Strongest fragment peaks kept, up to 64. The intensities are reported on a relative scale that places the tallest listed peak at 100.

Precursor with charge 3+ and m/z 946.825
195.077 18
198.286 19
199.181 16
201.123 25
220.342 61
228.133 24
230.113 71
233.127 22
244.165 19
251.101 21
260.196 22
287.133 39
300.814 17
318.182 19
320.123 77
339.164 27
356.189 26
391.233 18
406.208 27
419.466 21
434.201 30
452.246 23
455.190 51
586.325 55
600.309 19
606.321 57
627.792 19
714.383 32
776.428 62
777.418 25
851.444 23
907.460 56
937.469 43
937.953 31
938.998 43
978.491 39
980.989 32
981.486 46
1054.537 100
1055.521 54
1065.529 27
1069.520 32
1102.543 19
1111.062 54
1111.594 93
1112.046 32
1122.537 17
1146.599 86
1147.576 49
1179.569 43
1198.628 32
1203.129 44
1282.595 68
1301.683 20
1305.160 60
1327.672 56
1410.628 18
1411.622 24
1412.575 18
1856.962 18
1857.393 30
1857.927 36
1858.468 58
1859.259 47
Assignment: TQGFLALFSGDTGEIKSEVREQINAK, probability 0.90
Mods: none | Elemental formula: C124H200N34O42 | Intensity explained: 35% | Cleavages seen: 10 of 25 | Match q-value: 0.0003 | Protein match: RuvB-like 2 (RUVBL2, Q9Y230) | Protein positions: 254-279 | Observed mass: 2837.453 Da
Matched peaks:
195.077 18 n/a
198.286 19 n/a
199.181 16 n/a
201.123 25 y2-NH3
220.342 61 n/a
228.133 24 n/a
230.113 71 b2
233.127 22 n/a
244.165 19 n/a
251.101 21 n/a
260.196 22 n/a
287.133 39 b3
300.814 17 n/a
318.182 19 GFL internal
320.123 77 n/a
339.164 27 n/a
356.189 26 QIN internal
391.233 18 n/a
406.208 27 a4
419.466 21 n/a
434.201 30 b4
452.246 23 n/a
455.190 51 n/a
586.325 55 n/a
600.309 19 b6-H2O
606.321 57 n/a
627.792 19 n/a
714.383 32 b7-NH3
776.428 62 n/a
777.418 25 n/a
851.444 23 y15 2+
907.460 56 n/a
937.469 43 y17 2+
937.953 31 n/a
938.998 43 n/a
978.491 39 n/a
980.989 32 y18 2+
981.486 46 y18 2+ isotope
1054.537 100 y19 2+
1055.521 54 n/a
1065.529 27 n/a
1069.520 32 n/a
1102.543 19 y20-NH3 2+
1111.062 54 y20 2+
1111.594 93 n/a
1112.046 32 n/a
1122.537 17 n/a
1146.599 86 y21 2+
1147.576 49 n/a
1179.569 43 n/a
1198.628 32 n/a
1203.129 44 y22 2+
1282.595 68 n/a
1301.683 20 y11
1305.160 60 y24 2+
1327.672 56 n/a
1410.628 18 n/a
1411.622 24 n/a
1412.575 18 n/a
1856.962 18 y17-NH3
1857.393 30 n/a
1857.927 36 n/a
1858.468 58 n/a
1859.259 47 n/a

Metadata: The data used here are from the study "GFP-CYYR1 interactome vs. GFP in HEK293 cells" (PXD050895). Sample from Homo sapiens. Sample conditions: strain: HEK293; material: cell lysate; extract: GFP-Trap affinity pull-down. Proteins were subjected to digestion with trypsin. Spectra were recorded on Q Exactive HF-X using HCD fragmentation.